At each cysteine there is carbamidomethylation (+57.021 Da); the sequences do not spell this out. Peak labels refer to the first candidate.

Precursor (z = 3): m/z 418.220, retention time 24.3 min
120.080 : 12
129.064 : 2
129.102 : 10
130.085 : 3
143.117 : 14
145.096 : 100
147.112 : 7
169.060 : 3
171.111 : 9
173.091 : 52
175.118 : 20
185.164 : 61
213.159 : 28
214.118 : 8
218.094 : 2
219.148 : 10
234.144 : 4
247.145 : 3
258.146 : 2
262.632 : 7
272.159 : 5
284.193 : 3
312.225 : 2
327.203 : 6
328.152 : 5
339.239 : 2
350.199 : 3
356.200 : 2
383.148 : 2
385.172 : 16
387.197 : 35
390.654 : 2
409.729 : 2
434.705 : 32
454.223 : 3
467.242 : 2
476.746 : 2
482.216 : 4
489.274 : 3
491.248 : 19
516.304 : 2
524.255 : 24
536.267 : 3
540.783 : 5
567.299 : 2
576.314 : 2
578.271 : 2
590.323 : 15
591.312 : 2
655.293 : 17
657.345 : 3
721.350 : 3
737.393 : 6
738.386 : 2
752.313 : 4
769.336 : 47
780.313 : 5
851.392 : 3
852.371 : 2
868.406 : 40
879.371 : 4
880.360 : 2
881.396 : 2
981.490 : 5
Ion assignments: int. AV-CO at 143.117, a2 at 145.096, int. AV at 171.111, b2 at 173.091, y1 at 175.118, int. VI-CO at 185.164, int. VI at 213.159, int. VN at 214.118, y4(2+) at 262.632, b3 at 272.159, int. AVI at 284.193, int. VIV at 312.225, int. IVN at 327.203, y5(2+) at 328.152, int. NMH at 383.148, y6(2+) at 385.172, y3 at 387.197, y7(2+) at 434.705, int. VNMH at 482.216, y8(2+) at 491.248, y4 at 524.255, y9(2+) at 540.783, y10-H2O(2+) at 567.299, y5 at 655.293, y6-NH3 at 752.313, y6 at 769.336, y7 at 868.406, y8 at 981.490
Proposed peptides:
1. TAVIVNMHPDR | 0.99
PTMs: none
Formula: C53H89N17O16S
Calculated mass: 1251.6394 Da
Share of listed intensity explained: 81%
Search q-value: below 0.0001
Observed mass: 1251.638 Da

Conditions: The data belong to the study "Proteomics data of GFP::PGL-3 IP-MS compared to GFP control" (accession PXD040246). The specimen is from Caenorhabditis elegans. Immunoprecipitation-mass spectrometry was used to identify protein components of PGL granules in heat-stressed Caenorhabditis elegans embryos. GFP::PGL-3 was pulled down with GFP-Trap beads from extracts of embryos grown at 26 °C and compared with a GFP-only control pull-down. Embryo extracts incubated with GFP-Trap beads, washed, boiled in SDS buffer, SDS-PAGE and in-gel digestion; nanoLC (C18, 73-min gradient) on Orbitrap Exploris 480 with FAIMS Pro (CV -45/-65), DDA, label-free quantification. Conditions of this sample: material: embryos; treatment: heat stress (26 °C); extract: GFP-Trap immunoprecipitation. Proteins were digested with trypsin. Spectra were recorded on Orbitrap Exploris 480 using HCD fragmentation.